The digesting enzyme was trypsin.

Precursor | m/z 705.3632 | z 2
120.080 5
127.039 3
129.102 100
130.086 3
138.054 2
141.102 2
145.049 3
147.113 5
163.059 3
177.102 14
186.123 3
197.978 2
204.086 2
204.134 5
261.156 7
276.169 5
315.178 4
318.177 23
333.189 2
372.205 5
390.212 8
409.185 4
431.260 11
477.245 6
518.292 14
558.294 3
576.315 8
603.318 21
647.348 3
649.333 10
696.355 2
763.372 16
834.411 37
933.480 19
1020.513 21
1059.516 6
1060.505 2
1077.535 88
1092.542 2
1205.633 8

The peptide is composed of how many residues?
Peptide length = 15 residues.

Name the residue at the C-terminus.
Lysine, written K.

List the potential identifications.
GFKGSVANMSLGGGK
Estimated probability: 99%

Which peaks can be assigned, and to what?
immonium F 120.080; y1-H2O 129.102; y1-NH3 130.086; y1 147.113; a2 177.102; y2-H2O 186.123; y2 204.134; y3 261.156; internal FK 276.169; b3-H2O 315.178; y4 318.177; b3 333.189; b4-H2O 372.205; b4 390.212; y5 431.260; b5 477.245; y6 518.292; b6 576.315; y13++ 603.318; b7 647.348; y7 649.333; precursor-H2O++ 696.355; y8 763.372; y9 834.411; y10 933.480; y11 1020.513; y12-H2O 1059.516; y12-NH3 1060.505; y12 1077.535; b11 1092.542; y13 1205.633

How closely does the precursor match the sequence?
m/z calculated: 705.3639. Resulting error: -1.0 ppm.